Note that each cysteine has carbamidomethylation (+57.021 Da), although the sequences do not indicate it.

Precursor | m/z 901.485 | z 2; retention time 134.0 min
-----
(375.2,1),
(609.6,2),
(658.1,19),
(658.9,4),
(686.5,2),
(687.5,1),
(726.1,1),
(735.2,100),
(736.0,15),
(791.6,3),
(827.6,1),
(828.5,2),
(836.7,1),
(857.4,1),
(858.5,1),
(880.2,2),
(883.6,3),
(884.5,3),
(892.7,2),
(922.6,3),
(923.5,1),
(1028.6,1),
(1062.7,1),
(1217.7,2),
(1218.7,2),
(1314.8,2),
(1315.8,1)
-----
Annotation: 375.2 [y3 +SLR], 922.6 [y8], 1217.7 [y11 +PPT], 658.1 [y12^2 +P], 735.2 [y14^2 +PG], 791.6 [y15^2 +I], 892.7 [parent-18^2], 923.5 [y8 13C], 1218.7 [y11 13C]
Suggested sequence: YGIPGPPPTPFFGVSLR
Certainty: probable, 90%
Next best: none
Molecular formula: C88H128N20O21 | Theoretical neutral mass: 1800.9563 Da | Backbone bonds with an ion: 6 of 16 | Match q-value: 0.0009

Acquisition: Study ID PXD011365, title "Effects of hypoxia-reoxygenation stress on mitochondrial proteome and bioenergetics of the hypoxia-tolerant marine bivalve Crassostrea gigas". Sample from Magallana gigas. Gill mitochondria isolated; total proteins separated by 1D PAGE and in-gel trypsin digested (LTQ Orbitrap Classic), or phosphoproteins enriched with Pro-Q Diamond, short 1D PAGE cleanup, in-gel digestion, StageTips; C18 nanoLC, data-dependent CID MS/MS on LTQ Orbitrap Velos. Experimental condition: material: gill mitochondria; extract: phosphoprotein-enriched mitochondrial proteins. Protease for the digest: trypsin. Fragmentation mode: CID. Fragment m/z values are accurate only to about 0.5.